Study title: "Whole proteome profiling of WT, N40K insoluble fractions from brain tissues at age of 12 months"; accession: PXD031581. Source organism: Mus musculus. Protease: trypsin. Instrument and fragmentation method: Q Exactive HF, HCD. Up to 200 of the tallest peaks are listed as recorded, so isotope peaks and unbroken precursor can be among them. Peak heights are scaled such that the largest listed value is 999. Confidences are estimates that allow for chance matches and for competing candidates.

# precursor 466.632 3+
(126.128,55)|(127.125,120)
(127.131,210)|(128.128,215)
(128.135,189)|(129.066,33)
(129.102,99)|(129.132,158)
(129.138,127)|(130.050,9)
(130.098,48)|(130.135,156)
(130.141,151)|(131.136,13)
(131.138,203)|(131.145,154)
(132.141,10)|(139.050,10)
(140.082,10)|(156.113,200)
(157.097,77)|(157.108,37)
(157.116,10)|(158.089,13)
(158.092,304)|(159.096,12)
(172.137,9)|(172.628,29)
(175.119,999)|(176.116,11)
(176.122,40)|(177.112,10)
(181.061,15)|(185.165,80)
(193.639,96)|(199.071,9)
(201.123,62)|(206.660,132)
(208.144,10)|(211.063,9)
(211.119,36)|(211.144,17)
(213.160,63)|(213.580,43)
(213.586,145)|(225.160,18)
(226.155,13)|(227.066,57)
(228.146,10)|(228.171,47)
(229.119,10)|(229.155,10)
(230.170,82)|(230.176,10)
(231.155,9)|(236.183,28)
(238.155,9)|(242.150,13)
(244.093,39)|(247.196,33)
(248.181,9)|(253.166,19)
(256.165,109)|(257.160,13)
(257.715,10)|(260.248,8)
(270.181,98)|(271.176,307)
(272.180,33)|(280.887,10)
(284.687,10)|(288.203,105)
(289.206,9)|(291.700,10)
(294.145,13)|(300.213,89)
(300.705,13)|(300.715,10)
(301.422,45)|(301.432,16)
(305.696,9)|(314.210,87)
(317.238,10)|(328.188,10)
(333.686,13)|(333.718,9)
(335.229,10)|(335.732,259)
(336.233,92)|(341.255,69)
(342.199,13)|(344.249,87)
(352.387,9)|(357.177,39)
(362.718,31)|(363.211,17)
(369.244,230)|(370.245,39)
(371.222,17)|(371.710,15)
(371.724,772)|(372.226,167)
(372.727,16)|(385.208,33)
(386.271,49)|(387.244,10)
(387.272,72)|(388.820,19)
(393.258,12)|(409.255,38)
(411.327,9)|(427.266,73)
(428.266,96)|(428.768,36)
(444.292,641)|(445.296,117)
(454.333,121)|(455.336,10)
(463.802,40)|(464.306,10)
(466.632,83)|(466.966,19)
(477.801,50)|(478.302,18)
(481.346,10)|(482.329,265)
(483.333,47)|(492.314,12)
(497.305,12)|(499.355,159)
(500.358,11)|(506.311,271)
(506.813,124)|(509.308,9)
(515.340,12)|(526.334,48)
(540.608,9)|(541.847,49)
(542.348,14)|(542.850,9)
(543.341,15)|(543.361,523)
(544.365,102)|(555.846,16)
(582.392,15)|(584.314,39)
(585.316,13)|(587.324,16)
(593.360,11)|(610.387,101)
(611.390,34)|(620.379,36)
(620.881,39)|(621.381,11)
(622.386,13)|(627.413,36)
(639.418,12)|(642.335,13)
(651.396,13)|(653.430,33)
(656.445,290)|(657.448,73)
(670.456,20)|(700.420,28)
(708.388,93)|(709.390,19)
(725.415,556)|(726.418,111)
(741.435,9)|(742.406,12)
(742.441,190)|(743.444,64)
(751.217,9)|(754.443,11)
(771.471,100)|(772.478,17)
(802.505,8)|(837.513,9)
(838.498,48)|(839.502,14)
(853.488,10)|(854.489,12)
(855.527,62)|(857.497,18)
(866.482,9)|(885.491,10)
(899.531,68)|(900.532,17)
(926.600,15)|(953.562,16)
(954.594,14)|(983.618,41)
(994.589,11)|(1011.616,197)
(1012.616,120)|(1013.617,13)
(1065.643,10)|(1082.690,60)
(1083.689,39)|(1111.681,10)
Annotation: 175.12 is y1 | 288.20 is y2 | 387.27 is y3 | 444.29 is y4 | 543.36 is y5 | 656.45 is y6 | 771.47 is y7 | 899.53 is y8 | 386.27 is b1 | 193.64 is b1++ | 499.36 is b2 | 627.41 is b3 | 314.21 is b3++ | 742.44 is b4 | 371.72 is b4++ | 855.53 is b5 | 428.27 is b5++ | 954.59 is b6 | 477.80 is b6++ | 1011.62 is b7 | 506.31 is b7++ | 555.85 is b8++ | 157.11 is y1-H2O | 158.09 is y1-NH3 | 271.18 is y2-NH3 | 427.27 is y4-NH3 | 526.33 is y5-NH3 | 639.42 is y6-NH3 | 754.44 is y7-NH3 | 481.35 is b2-H2O | 482.33 is b2-NH3 | 610.39 is b3-NH3 | 305.70 is b3-NH3++ | 725.42 is b4-NH3 | 362.72 is b4-H2O++ | 363.21 is b4-NH3++ | 837.51 is b5-H2O | 838.50 is b5-NH3 | 994.59 is b7-NH3 | 497.31 is b7-H2O++ | 926.60 is a6 | 983.62 is a7 | 466.63 is precursor+++ | 129.10 is internal VG-CO | 157.10 is internal VG | 185.17 is internal IV-CO | 201.12 is internal DI-CO | 213.16 is internal IV | 229.12 is internal DI | 242.15 is internal IQ | 244.09 is internal QD | 256.17 is internal VGV | 270.18 is internal IVG | 328.19 is internal DIV | 357.18 is internal IQD | 385.21 is internal DIVG | 230.17 is whole tag | 126.13 is reporter ion | 127.13 is reporter ion | 127.13 is reporter ion | 128.13 is reporter ion | 128.14 is reporter ion | 129.13 is reporter ion | 129.14 is reporter ion | 130.14 is reporter ion | 130.14 is reporter ion | 131.14 is reporter ion | 131.14 is reporter ion | 131.15 is reporter ion | 132.14 is reporter ion M+1 | 159.10 is y1-NH3 M+1 | 176.12 is y1 M+1 | 272.18 is y2-NH3 M+1 | 289.21 is y2 M+1 | 372.23 is b4++ M+1 | 372.73 is b4++ M+2 | 428.77 is b5++ M+1 | 445.30 is y4 M+1 | 466.97 is precursor+++ M+1 | 478.30 is b6++ M+1 | 483.33 is b2-NH3 M+1 | 500.36 is b2 M+1 | 506.81 is b7++ M+1 | 544.37 is y5 M+1 | 611.39 is b3-NH3 M+1 | 657.45 is y6 M+1 | 726.42 is b4-NH3 M+1 | 743.44 is b4 M+1 | 772.48 is y7 M+1 | 839.50 is b5-NH3 M+1 | 900.53 is y8 M+1 | 1012.62 is b7 M+1 | 1013.62 is b7 M+2
Peptide: [+229.1629]-RIQDIVGVLR (very high)
PTMs: a TMT 6/10/11-plex tag on the N-terminus | Molecular formula: C59[13C]4H113N18[15N]O16 | Protein: 28S rRNA (cytosine-C(5))-methyltransferase (Nop2, Q922K7) | Protein positions: 227-236 | Order not shown by the fragments: none